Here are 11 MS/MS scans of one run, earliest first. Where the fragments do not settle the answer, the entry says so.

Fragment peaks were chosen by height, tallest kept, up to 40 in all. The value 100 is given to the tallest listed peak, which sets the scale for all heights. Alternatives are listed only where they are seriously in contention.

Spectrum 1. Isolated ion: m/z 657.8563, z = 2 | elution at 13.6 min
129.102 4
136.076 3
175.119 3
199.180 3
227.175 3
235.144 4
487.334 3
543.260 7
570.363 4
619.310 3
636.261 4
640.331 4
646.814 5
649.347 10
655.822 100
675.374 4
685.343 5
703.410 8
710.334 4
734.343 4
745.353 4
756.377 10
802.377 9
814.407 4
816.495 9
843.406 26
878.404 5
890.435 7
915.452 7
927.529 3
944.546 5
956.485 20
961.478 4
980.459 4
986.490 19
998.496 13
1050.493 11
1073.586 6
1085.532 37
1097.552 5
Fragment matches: 175.119 (y1 +R); 685.343 (y6); 756.377 (y7 +A); 843.406 (y8 +S); 956.485 (y9 +L); 1085.532 (y10 +E); 227.175 (b2 +LL); 199.180 (a2)
Top candidate: LLELSANHTASR selected as M+3
Confidence: very high, 99%
Next best: none in contention

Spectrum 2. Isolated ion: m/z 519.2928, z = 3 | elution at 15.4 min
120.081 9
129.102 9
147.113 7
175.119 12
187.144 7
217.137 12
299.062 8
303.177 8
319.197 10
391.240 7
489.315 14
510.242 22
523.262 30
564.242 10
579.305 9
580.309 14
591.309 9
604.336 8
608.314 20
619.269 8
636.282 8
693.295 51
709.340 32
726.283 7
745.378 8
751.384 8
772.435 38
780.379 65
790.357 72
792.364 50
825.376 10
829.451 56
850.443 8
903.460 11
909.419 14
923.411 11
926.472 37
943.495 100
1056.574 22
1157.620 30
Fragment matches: 175.119 (y1 +R); 489.315 (y4 +VSK); 604.336 (y5 +D); 772.435 (y7 +PA); 829.451 (y8 +G); 943.495 (y9 +N); 1056.574 (y10 +I); 1157.620 (y11 +T); 926.472 (y9-17)
Top candidate: LANVTINGPADVSKR selected as M+1
Confidence: very high, 98%
Next best: none in contention

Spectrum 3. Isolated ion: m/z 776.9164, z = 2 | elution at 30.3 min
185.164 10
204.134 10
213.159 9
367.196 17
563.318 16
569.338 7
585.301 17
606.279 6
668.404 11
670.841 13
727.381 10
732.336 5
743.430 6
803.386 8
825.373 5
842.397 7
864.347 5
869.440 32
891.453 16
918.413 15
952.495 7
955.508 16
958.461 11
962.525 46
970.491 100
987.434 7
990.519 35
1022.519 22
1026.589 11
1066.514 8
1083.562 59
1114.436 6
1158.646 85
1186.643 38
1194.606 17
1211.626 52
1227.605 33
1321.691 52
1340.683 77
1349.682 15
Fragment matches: none
Top candidate: unassigned

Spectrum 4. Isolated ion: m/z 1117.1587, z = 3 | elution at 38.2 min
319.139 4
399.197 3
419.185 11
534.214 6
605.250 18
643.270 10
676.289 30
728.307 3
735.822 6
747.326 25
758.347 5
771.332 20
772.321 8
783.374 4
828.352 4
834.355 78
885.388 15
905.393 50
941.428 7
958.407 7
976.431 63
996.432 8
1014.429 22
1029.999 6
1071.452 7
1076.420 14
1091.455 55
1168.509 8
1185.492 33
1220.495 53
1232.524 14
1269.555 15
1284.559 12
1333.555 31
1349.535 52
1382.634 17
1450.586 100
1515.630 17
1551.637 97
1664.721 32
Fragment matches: 419.185 (y3 +EDR); 534.214 (y4 +D); 605.250 (y5 +A); 676.289 (y6 +A); 747.326 (y7 +A); 834.355 (y8 +S); 905.393 (y9 +A); 976.431 (y10 +A); 1091.455 (y11 +D); 1220.495 (y12 +E); 1349.535 (y13 +E); 1450.586 (y14 +T); 1551.637 (y15 +T); 1664.721 (y16 +L); 399.197 (b6); 643.270 (b8 +DE); 885.388 (b10 +EL); 1014.429 (b11 +E); 1071.452 (b12 +G); 1185.492 (b14 +GG); 1284.559 (b15 +V); 958.407 (y10-18); 996.432 (b11-18)
Top candidate: GAAGAADEELEGGGVEGAAALTTEEDAASAAADEDR selected as M+2
Confidence: very high, 99%
Next best: none in contention

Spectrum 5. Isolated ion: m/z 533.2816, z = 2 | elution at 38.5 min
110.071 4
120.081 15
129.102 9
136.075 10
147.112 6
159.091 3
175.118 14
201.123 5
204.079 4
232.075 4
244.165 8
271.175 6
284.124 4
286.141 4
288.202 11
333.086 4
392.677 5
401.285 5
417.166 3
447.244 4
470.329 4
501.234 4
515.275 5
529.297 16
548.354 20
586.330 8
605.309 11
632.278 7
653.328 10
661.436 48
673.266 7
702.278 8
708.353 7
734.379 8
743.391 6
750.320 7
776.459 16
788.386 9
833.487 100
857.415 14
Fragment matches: 175.118 (y1 +R); 288.202 (y2 +L); 401.285 (y3 +L); 548.354 (y4 +F); 661.436 (y5 +L); 776.459 (y6 +D); 833.487 (y7 +G); 232.075 (b2 +AC[+57.0215]); 271.175 (y2-17); 204.079 (a2); 286.141 (int GDL); 333.086 (int C[+57.0215]GD); 120.081 (imm. F)
Top candidate: AC[+57.0215]GDLFLLR selected as M+1
Confidence: very high, 99%
Next best: none in contention

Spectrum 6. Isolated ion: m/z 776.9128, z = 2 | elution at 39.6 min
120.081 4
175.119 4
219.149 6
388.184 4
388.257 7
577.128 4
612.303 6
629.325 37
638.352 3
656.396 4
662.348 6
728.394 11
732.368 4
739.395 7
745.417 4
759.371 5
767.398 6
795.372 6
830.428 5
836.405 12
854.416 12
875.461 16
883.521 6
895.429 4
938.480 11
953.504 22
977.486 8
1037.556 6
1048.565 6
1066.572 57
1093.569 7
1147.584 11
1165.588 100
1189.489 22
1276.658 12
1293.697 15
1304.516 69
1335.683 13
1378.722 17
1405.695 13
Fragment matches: 388.257 (y4); 638.352 (y6 +ID[+21.9819]); 739.395 (y7 +T); 854.416 (y8 +D); 953.504 (y9 +V); 1066.572 (y10 +L); 1293.697 (y12 +QV); 388.184 (b4); 1165.588 (b11); 1335.683 (b13 +LG); 836.405 (y8-18); 1048.565 (y10-18); 1276.658 (y12-17)
Top candidate: TSAQVLVDTIDLGAK + a sodium ion in place of a proton (+21.982 Da) (site open)
Confidence: high, 90%
Next best: none in contention

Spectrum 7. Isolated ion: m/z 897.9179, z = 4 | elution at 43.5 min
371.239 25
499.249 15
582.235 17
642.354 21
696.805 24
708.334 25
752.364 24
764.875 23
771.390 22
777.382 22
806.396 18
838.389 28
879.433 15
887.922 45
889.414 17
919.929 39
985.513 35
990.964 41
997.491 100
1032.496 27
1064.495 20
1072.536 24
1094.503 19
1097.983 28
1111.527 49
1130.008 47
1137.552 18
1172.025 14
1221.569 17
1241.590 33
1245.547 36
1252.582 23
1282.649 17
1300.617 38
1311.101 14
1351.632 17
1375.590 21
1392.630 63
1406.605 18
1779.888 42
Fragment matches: 985.513 (y8); 1072.536 (y9 +S); 1300.617 (y12 +GGN); 708.334 (y13^2 +D); 764.875 (y14^2 +L); 838.389 (y15^2 +M[+15.9949]); 919.929 (y16^2 +Y); 1172.025 (y20^2); 1245.547 (b12); 1282.649 (y12-18); 887.922 (y16-64^2)
Top candidate: TAAPPNQSLDYSEN[+0.9840]FLYM[+15.9949]LDGGNSPNYRPNPK selected as M+1
Confidence: low, 40%
Next best: TAAPPNQSLDYSENFLYM[+15.9949]LDGGNSPNYRPNPK selected as M+2 (very low, 35%); TAAPPN[+0.9840]QSLDYSENFLYM[+15.9949]LDGGNSPNYRPNPK selected as M+1 (very low, 10%); anything else (very low, 15%)
The extra dalton could be deamidation or an isotope peak.

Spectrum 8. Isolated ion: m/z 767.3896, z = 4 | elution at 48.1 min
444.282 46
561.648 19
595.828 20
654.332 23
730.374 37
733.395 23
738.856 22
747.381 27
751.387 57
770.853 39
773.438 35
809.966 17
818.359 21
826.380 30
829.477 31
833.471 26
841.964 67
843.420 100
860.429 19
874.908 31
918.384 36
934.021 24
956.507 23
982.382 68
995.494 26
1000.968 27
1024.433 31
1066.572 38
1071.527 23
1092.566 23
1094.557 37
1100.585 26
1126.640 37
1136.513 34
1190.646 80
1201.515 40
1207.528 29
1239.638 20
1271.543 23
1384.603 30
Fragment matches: 444.282 (y4); 833.471 (y7 +ELF); 1190.646 (y10 +PM[+15.9949]I); 595.828 (y10^2); 773.438 (y13^2 +NIK); 841.964 (y14^2 +H); 561.648 (y14^3); 934.021 (y16^2 +AL); 1100.585 (y19^2 +DFA); 982.382 (b8); 1271.543 (b11 +FAA); 1384.603 (b12 +L); 818.359 (b14^2 +HN); 874.908 (b15^2 +I); 809.966 (y14-64^2); 751.387 (p-64^4)
Top candidate: KDMTDM[+31.9898]LDFAALHNIKPM[+15.9949]IELFPLSK
Confidence: very low, 20%
Next best: KDM[+31.9898]TDMLDFAALHNIKPM[+15.9949]IELFPLSK (very low, 15%); anything else (moderate, 65%)
The doubt is over which residue is modified.

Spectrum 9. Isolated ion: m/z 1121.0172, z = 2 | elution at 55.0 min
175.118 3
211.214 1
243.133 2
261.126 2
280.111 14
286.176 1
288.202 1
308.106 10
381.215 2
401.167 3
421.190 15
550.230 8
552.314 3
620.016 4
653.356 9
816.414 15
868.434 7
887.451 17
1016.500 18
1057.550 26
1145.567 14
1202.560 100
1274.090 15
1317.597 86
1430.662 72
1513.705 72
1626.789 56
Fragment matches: 175.118 (y1 +R); 288.202 (y2 +L); 552.314 (y4 +TY); 653.356 (y5 +T); 816.414 (y6 +Y); 887.451 (y7 +A); 1016.500 (y8 +E); 1145.567 (y9 +E); 1202.560 (y10 +G); 1317.597 (y11 +D); 1430.662 (y12 +L); 308.106 (b2 +C[+57.0215]F); 421.190 (b3 +L); 550.230 (b4 +E); 1513.705 (y13-64); 1626.789 (y14-64); 280.111 (a2); 243.133 (int LE); 261.126 (int LM[+15.9949])
Top candidate: C[+57.0215]FLELM[+15.9949]LDGEEAYTTYLR selected as M+1
Confidence: very high, 99%
Next best: none in contention

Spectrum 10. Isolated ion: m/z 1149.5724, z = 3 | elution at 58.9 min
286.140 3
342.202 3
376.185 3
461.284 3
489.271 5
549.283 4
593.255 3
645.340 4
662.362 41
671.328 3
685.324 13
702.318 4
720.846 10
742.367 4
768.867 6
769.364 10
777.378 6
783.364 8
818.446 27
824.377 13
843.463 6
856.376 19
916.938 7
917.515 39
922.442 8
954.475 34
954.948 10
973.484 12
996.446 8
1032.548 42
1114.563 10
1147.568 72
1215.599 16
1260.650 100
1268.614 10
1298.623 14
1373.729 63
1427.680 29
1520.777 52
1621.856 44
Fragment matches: 662.362 (y5); 818.446 (y7 +GV); 917.515 (y8 +V); 1032.548 (y9 +D); 1147.568 (y10 +D); 1260.650 (y11 +L); 1373.729 (y12 +I); 1621.856 (y14 +TF); 342.202 (b3 +ILD); 489.271 (b4 +F); 1427.680 (b12); 856.376 (b14^2 +HM[+15.9949]); 645.340 (y5-17); 954.948 (b16-17^2); 376.185 (int LDF)
Top candidate: ILDFLSHQPESC[+57.0215]HM[+15.9949]LTFILDDVGVPLNYR selected as M+1
Confidence: high, 85%
Next best: anything else (very low, 15%)

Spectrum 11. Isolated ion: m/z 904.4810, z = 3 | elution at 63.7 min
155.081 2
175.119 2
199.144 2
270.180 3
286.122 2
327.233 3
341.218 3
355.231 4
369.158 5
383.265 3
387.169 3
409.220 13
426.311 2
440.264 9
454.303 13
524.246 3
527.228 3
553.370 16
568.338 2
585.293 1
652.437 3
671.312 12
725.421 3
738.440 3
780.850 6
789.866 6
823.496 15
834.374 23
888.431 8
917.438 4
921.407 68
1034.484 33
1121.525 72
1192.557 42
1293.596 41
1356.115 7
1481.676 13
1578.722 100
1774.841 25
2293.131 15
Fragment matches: 175.119 (y1 +R); 409.220 (y3 +AY); 524.246 (y4 +D); 671.312 (y5 +F); 834.374 (y6 +Y); 921.407 (y7 +S); 1034.484 (y8 +L); 1121.525 (y9 +S); 1192.557 (y10 +A); 1293.596 (y11 +T); 1481.676 (y13 +GM); 1578.722 (y14 +P); 789.866 (y14^2); 1774.841 (y16 +PV); 199.144 (b2 +VV); 270.180 (b3 +A); 383.265 (b4 +L); 454.303 (b5 +A); 553.370 (b6 +V); 652.437 (b7 +V); 823.496 (b9 +NG); 780.850 (y14-18^2); 155.081 (int PG); 286.122 (int PGM); 355.231 (int VALA); 387.169 (int PGMT)
Top candidate: VVALAVVNGLPVPGMTASLSYFDAYR selected as M+1
Confidence: very high, 98%
Next best: none in contention

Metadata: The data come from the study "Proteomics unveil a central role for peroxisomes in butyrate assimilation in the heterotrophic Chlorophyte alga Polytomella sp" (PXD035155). Taxonomy: Polytomella sp. SAG 198.80. Proteolysis: trypsin. Instrument used: Q Exactive HF.